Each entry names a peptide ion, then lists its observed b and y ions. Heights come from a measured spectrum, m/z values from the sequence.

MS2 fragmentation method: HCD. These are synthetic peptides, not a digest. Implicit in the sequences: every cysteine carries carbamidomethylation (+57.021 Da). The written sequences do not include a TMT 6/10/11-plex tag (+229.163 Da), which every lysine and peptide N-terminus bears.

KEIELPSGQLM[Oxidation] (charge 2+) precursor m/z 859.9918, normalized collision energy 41
166.053 42 y1+
279.137 22 y2+
536.344 36 b5++
584.871 9 b6++
587.428 25 b1+
628.387 12 b7++
648.302 2 y6+
656.897 12 b8++
716.471 44 b2+
720.927 9 b9++
829.555 27 b3+
958.597 100 b4+
1071.681 37 b5+
1255.766 3 b7+
1312.788 6 b8+
1440.846 2 b9+

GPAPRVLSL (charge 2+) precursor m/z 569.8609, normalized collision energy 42
132.102 12 y1+
219.134 32 y2+
287.192 29 b1+
332.218 2 y3+
354.721 61 b5++
384.244 5 b2+
404.256 10 b6++
455.282 100 b3+
460.798 15 b7++
504.314 15 b8++
684.440 12 y6+
755.477 2 y7+
852.530 15 y8+

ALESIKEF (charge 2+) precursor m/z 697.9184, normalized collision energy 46
166.086 4 y1+
301.207 100 b1+
414.291 48 b2+
543.334 81 b3+
630.366 96 b4+
652.387 36 y3+
743.450 21 b5+
765.471 10 y4+
852.503 16 y5+
981.545 10 y6+
1094.630 6 y7+

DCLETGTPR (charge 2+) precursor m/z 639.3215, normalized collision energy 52
175.119 53 y1+
272.172 45 y2+
345.197 75 b1+
373.219 1 y3+
430.241 6 y4+
505.228 100 b2+
531.289 11 y5+
618.312 35 b3+
660.331 2 y6+
747.354 25 b4+
773.415 2 y7+
848.402 5 b5+
905.424 5 b6+
933.446 5 y8+

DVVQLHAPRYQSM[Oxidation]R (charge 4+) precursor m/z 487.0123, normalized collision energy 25
175.119 6 y1+
345.197 18 b1+
387.858 41 y9+++
425.552 12 y10+++
444.266 71 b2+
461.271 35 b6++
477.235 35 y7++
496.790 12 b7++
512.753 65 y8++
543.334 76 b3+
581.283 100 y9++
637.825 35 y10++
671.393 82 b4+
701.854 18 y11++
784.477 41 b5+